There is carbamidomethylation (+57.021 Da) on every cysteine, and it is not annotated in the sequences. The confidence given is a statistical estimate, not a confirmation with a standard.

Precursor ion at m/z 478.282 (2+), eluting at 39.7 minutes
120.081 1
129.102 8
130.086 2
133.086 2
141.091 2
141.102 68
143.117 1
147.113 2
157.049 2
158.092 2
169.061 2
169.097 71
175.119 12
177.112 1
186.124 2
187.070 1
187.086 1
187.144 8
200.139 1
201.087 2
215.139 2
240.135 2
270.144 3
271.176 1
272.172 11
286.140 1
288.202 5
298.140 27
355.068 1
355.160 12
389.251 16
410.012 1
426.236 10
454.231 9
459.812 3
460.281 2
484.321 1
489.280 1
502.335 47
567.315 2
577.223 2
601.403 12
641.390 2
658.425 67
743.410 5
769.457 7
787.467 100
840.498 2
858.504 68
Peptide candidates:
1. PAEGVLTLR 99%
Modifications: none; Formula: C42H74N12O13; Share of listed intensity explained: 91%; From protein: Epidermal growth factor receptor kinase substrate 8-like protein 2 (EPS8L2, Q9H6S3); Location: 297-305; Taxon: Homo sapiens
Matched peaks:
141.102 a2
158.092 y1-NH3
169.061 internal EG-H2O
169.097 b2
175.119 y1
187.070 internal EG
187.144 internal LT-CO
201.087 internal AE
215.139 internal LT
270.144 a3
271.176 y2-NH3
286.140 internal EGV
288.202 y2
298.140 b3
355.160 b4
389.251 y3
426.236 a5
454.231 b5
484.321 y4-H2O
502.335 y4
567.315 b6
601.403 y5
658.425 y6
769.457 y7-H2O
787.467 y7
840.498 y8-H2O
858.504 y8

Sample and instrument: Species sampled: Homo sapiens. The fragments were produced by HCD.